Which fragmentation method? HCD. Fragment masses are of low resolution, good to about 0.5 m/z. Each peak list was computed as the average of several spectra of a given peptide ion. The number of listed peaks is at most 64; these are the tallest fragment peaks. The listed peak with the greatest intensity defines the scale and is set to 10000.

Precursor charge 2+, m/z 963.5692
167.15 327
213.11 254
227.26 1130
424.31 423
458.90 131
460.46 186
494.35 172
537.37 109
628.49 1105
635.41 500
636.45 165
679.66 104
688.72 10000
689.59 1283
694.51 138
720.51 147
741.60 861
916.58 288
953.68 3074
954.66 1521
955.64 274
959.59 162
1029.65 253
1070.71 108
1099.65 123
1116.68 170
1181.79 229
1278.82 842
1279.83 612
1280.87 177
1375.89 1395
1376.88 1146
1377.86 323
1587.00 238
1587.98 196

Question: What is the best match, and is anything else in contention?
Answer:
#1 LLLPNPPIDPDLPAISIK (0.99)

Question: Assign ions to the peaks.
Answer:
y4: 460.46
y6: 628.49
y7: 741.60
y9: 953.68
y11: 1181.79
y12: 1278.82
y13: 1375.89
y13^2: 688.72
y15: 1587.00
b2: 227.26
b10: 1070.71
y12 13C: 1279.83
y13 13C: 1376.88
y15 13C: 1587.98

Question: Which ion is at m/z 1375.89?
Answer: What appears at m/z 1375.89 is y13, namely the last 13 residues (PPIDPDLPAISIK), charge 1+.

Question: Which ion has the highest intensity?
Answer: The signal at m/z 688.72 is annotated y13^2: the last 13 residues (PPIDPDLPAISIK), charge 2+.

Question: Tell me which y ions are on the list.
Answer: y4, y6, y7, y9, y11, y12, y13 and y15.

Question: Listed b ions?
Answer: b2 and b10.